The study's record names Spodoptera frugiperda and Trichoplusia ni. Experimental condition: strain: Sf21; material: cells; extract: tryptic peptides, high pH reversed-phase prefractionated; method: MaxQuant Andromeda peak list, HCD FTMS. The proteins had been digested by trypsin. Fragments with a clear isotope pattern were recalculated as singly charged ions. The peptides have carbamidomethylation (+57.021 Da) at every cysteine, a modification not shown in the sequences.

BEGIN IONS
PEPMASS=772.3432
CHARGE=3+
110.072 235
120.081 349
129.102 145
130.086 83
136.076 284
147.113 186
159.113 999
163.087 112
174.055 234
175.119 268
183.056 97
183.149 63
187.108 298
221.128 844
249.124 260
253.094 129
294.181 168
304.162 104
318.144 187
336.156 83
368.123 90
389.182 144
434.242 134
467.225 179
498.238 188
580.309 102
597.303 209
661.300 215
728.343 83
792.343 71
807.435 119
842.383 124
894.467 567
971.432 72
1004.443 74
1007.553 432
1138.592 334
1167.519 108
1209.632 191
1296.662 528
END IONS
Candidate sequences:
* SVW[+3.9949]FLDHDYLENMYGM[+15.9949]FK (35%)
Labelled peaks: 110.072 -> Imm-H, 120.081 -> Imm-F, 129.102 -> y1-H2O, 130.086 -> y1-NH3, 136.076 -> Imm-Y, 147.113 -> y1, 159.113 -> a2, 187.108 -> b2, 294.181 -> y2, 368.123 -> internal DHD, 434.242 -> y4-CH4SO, 498.238 -> y4, 597.303 -> y5-CH4SO, 661.300 -> y5, 728.343 -> y6-CH4SO, 792.343 -> y6, 842.383 -> y7-CH4SO, 971.432 -> y8-CH4SO, 1004.443 -> b8, 1167.519 -> b9